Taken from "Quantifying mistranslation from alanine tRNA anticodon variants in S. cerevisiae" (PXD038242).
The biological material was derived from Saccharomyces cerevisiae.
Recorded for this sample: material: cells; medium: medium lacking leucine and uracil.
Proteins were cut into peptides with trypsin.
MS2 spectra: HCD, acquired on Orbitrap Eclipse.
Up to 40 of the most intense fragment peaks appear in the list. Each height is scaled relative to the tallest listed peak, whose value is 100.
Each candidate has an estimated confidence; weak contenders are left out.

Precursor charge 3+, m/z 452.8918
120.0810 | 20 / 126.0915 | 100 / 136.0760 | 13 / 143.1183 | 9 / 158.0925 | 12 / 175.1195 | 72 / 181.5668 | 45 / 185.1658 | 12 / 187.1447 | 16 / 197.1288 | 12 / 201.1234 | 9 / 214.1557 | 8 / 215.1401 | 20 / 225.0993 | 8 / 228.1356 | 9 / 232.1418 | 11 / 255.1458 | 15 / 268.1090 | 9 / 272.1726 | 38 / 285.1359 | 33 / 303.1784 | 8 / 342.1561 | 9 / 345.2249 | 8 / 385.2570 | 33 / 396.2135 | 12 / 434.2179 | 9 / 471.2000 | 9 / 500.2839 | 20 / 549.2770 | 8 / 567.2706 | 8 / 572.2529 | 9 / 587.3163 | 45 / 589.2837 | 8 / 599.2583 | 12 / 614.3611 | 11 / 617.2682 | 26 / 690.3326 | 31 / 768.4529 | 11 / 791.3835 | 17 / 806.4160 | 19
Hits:
1. FHGEEK[Acetyl]SDIPR - 99%
Mods: acetylation on K6; Calculated mass: 1355.6470 Da; Error: +4.9 ppm; Explained intensity: 53%; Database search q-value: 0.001; Source protein: Inositol diphosphatase SIW14 (SIW14, P53965); Position in protein: 71-81; Taxon: Saccharomyces cerevisiae; Measured neutral mass: 1355.654 Da; Residues whose order the peaks leave open: F1-H2, E5-K6
Annotation: immonium F = 120.0810, immonium K(ac)-NH3 = 126.0915, immonium K(ac) = 143.1183, y(1)-NH3 = 158.0925, y(1) = 175.1195, y(2)-NH3 = 255.1458, y(2) = 272.1726, b(2) = 285.1359, b(3) = 342.1561, y(3) = 385.2570, b(4) = 471.2000, y(4) = 500.2839, y(5) = 587.3163